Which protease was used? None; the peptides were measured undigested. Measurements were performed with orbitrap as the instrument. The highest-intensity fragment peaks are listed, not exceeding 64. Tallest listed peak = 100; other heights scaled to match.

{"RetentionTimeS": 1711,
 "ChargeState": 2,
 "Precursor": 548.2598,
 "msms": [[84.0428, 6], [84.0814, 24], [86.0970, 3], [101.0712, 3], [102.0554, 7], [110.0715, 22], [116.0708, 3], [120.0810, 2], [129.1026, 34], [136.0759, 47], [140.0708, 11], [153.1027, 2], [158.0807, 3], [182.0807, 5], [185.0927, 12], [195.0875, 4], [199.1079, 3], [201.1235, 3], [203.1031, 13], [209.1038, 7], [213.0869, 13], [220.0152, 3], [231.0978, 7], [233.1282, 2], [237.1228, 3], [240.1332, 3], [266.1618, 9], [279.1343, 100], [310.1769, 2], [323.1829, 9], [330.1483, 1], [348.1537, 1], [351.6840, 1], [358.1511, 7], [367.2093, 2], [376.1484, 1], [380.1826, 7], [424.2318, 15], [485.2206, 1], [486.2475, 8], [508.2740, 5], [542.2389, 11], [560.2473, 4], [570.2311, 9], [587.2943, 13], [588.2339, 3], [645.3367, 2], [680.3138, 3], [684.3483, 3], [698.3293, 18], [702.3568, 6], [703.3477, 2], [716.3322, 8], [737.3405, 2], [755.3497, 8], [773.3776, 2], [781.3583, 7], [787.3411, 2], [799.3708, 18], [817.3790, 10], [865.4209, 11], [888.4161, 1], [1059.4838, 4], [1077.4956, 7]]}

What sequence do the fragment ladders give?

The precursor m/z of 548.2598 at charge 2+ translates to a neutral mass of 1094.505 Da.

y ladder from the C-terminus, baseline water + proton = 19.018:
y1 182.0807: +163.0629 = Y
y2 279.1343: +97.0536 = P
y3 380.1826: +101.0483 = T
y4 508.2740: +128.0914 = K
y5 645.3367: +137.0627 = H
y6 702.3568: +57.0201 = G
y7 865.4209: +163.0641 = Y
Going from the last y ion to the whole peptide (MH+): 230.09 = possibly E + T, or M + V

Reading from the N-terminal end, the b series starts at a proton (1.007):
b2 231.0978: +230.0905 = possibly E + T, or M + V
b? 588.2339: +357.1361 = an unassigned stretch
b? 716.3322: +128.0983 = K
b? 817.3790: +101.0468 = T
Final b -> MH+ less water: 260.12 = possibly L/I + M(+15.99), or P + Y

These singly charged ions give only part of the sequence: [230.0905]YGHKTPY.

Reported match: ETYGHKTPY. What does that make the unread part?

ET weighs 230.090, for the gap of 230.0905.
Total: 1094.503 Da calculated, 1094.505 Da from the precursor.

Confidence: high
Assignments: 279.1343 is y2, 136.0759 is imm Y, 84.0814 is imm K-NH3, 110.0715 is imm H, 698.3293 is b6-H2O, 799.3708 is b7-H2O, 424.2318 is int GHKT, 203.1031 is a2, 213.0869 is b2-H2O, 865.4209 is y7, 817.3790 is b7, 266.1618 is int HK, 323.1829 is int GHK, 570.2311 is b5-H2O, 716.3322 is b6, 486.2475 is int YGHK, 231.0978 is b2, 380.1826 is y3, 358.1511 is int YGH, 102.0554 is a1, 702.3568 is y6, 508.2740 is y4, 182.0807 is y1, 195.0875 is int GH, 560.2473 is a5, 588.2339 is b5, 199.1079 is int TP, 684.3483 is y6-H2O, 645.3367 is y5, 367.2093 is int HKT, 376.1484 is b3-H2O, 351.6840 is y6 2+